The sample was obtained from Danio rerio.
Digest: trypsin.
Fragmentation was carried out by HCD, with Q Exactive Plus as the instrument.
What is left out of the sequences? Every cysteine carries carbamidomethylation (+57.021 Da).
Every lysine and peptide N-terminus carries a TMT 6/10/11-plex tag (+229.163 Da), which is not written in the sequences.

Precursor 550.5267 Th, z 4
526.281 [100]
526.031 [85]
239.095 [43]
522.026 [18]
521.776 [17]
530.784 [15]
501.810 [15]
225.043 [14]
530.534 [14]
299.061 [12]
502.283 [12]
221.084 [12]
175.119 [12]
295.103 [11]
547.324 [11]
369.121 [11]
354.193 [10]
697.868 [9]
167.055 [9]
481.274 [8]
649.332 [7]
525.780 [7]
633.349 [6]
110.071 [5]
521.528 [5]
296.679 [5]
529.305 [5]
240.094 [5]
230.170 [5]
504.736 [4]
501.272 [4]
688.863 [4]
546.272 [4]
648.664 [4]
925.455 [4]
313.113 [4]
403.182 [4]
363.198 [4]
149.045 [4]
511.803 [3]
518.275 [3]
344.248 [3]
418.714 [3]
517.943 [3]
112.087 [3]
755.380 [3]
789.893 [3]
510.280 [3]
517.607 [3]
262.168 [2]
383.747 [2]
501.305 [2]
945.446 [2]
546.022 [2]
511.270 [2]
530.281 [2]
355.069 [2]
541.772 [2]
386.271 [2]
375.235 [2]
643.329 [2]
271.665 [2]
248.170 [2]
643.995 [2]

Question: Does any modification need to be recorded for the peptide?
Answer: Yes (phosphorylation on S3).

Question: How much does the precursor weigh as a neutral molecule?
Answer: 2198.078 Da, obtained as 4 × (m/z − 1.00728).

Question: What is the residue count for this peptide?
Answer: Residues: 15.

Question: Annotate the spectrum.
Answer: 175.119 y1, 383.747 y4^2, 511.803 y7^2, 547.324 y8^2, 633.349 y10^2, 697.868 y11^2, 755.380 y12^2, 386.271 b1, 262.168 b2^2, 403.182 b4^2, 375.235 y4-NH3^2, 688.863 y11-H2O^2, 789.893 y13-H3PO4^2, 296.679 b3-H3PO4^2, 354.193 b4-H3PO4^2, 418.714 b5-H3PO4^2, 504.736 b7-H3PO4^2, 526.031 precursor-H3PO4^4, 546.022 precursor-H2O^4, 546.272 precursor-NH3^4, 110.071 H immonium, 112.087 R-NH3 immonium, 230.170 tag ion, 526.281 precursor-H3PO4^4 iso1

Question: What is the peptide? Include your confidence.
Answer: RHS(+79.97)DEGDAGAQPHKR
Confidence: 0.99

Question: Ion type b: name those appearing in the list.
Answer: b1, b2 and b4.

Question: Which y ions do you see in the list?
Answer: y1, y4, y7, y8, y10, y11 and y12.

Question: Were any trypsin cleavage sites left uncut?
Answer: Missed cleavage count: 2; located after R1 and K14.

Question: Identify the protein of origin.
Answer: Nuclear cap-binding protein subunit 1 isoform X1 (ncbp1, A0AC58H8Y9), residues 5 to 19.